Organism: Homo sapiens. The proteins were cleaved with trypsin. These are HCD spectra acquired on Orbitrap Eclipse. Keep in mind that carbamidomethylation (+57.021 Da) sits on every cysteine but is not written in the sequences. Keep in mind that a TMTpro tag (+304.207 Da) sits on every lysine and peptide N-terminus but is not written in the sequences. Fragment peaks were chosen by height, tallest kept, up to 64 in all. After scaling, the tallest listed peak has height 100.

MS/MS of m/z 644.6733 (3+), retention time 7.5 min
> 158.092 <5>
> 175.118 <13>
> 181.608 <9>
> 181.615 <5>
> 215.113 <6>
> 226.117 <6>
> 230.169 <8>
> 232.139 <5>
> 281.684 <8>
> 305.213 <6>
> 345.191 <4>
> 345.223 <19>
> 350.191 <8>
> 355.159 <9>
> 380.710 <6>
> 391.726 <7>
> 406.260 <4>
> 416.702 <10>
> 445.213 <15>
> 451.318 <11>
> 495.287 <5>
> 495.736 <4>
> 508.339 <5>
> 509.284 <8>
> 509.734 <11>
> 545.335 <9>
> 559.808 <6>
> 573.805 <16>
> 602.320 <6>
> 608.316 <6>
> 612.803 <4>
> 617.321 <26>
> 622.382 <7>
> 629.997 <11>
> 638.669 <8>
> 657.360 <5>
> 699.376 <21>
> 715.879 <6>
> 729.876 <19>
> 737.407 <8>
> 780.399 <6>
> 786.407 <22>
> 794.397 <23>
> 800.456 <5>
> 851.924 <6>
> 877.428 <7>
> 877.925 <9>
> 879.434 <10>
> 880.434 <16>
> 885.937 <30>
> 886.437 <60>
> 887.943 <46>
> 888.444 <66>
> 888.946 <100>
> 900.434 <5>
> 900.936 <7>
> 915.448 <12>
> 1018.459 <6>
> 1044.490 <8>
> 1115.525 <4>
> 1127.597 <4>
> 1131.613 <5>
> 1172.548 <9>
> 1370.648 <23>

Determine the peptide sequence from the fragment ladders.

The precursor at m/z 644.6733 with charge 3+ has a neutral mass of 1930.998 Da.

y ladder from the C-terminus, baseline water + proton = 19.018:
y1 175.118: +156.100 = R
y2 232.139: +57.021 = G
y3 345.223: +113.084 = L/I
y5 602.320: +257.097 = a mass that would fit A + W, or C(+57.02) + P, or E + Q
y6 699.376: +97.056 = P
y7 786.407: +87.031 = S
y8 915.448: +129.041 = E
y9 1044.490: +129.042 = E
y10 1115.525: +71.035 = A
y11 1172.548: +57.023 = G
y13 1370.648: +198.100 = a mass that would fit P + T
Spacing between the final y ion and MH+: 561.36 = a mass that would fit R + T, after taking off the terminal +304.21

Combined: {561.36}{198.100}GAEESP{257.097}LGR. These steps give only the mass of each gap. Read L as L or I.

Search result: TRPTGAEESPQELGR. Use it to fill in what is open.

[+304.2071]-TR weighs 561.356, for the gap of 561.36.
PT weighs 198.100, for the gap of 198.100.
QE weighs 257.101, for the gap of 257.097.
Calculated mass 1931.003 Da; observed 1930.998 Da.

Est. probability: 0.99
Fragment annotation: b9++ 617.32, b12++ 794.40, y13+ 1370.65, y7+ 786.41, y6+ 699.38, b11++ 729.88, y3+ 345.22, b8++ 573.81, y1+ 175.12, y8+ 915.45, b2-NH3+ 545.34, int(PQE) 355.16, y11+ 1172.55, b2++ 281.68, b7++ 509.28, y6++ 350.19, parent-H2O+++ 638.67, y9+ 1044.49, intact tag 305.21, b9-H2O++ 608.32, y2-NH3+ 215.11, y5+ 602.32, y2+ 232.14, y1-NH3+ 158.09, b5-NH3+ 800.46, b1+ 406.26, y10+ 1115.53